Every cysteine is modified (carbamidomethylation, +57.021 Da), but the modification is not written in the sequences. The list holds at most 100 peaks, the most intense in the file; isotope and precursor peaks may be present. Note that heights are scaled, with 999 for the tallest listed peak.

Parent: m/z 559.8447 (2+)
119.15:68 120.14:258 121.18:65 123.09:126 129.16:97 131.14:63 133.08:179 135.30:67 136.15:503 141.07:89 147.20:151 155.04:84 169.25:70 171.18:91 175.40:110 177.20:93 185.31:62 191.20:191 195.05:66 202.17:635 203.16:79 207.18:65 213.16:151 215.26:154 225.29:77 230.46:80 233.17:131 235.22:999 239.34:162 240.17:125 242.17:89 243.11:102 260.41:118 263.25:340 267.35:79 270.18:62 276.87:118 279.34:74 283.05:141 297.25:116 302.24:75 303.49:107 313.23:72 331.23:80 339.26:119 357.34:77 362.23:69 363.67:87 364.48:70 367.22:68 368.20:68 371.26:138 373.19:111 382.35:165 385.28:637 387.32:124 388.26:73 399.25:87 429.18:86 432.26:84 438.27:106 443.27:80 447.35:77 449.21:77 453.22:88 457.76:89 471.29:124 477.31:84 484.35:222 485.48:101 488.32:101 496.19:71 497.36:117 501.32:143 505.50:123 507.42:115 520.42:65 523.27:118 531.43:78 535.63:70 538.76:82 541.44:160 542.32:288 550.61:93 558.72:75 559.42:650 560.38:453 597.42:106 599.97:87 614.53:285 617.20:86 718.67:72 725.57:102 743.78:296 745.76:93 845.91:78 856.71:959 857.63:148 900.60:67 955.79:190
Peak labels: 129.16 (y1-18); 147.20 (y1); 235.22 (a2); 260.41 (y2); 263.25 (b2); 373.19 (y3); 501.32 (y4); 505.50 (b4); 614.53 (y5); 725.57 (y6-18); 856.71 (y7); 857.63 (y7 M+1); 955.79 (y8)
What it could be: {"YVLELQLLK": "99%"}
Modified residues: none
Calculated mass: 1117.6747 Da
Backbone bonds with an ion: 7 of 8
Protein match: Probable subtilase-type serine protease DR_A0283 (DR_A0283, Q9RYM8)
Residues: 720-728
Taxon: Deinococcus radiodurans

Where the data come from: The proteins underwent trypsin digestion. For these spectra the fragmentation method was HCD. Fragment m/z values are accurate only to about 0.5.